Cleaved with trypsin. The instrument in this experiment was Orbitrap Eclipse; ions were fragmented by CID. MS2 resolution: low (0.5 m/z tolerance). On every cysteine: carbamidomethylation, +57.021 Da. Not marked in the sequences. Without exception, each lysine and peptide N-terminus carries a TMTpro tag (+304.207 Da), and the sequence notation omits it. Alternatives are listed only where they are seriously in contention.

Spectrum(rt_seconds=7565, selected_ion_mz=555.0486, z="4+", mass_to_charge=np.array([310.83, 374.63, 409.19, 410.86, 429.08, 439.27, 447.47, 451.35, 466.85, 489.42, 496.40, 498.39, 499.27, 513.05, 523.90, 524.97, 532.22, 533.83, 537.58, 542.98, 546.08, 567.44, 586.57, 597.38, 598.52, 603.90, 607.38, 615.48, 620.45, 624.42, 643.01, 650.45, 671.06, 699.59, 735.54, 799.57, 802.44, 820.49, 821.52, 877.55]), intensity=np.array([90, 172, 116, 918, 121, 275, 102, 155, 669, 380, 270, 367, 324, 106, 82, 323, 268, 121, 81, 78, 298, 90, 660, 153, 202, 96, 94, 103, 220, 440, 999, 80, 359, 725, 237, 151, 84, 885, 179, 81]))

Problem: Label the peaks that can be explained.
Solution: {"y3 +SFR": 409.19, "y4 +S": 496.40, "y5 +A": 567.44, "y6 +G": 624.42, "y8 +PV": 820.49, "y8++": 410.86, "y10++ +IL": 523.90, "y11++ +M[+15.9949]": 597.38, "y12++ +F": 671.06, "y13++ +E": 735.54, "y14++ +Q": 799.57, "b2 +LA": 489.42, "b3 +M": 620.45, "b5 +QE": 877.55, "b8++ +FM[+15.9949]I": 643.01, "b9++ +L": 699.59, "y6-NH3": 607.38, "y8-H2O": 802.44, "y8 13C": 821.52}

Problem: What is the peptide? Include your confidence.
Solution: {"LAMQEFM[+15.9949]ILPVGASSFR": "99%"}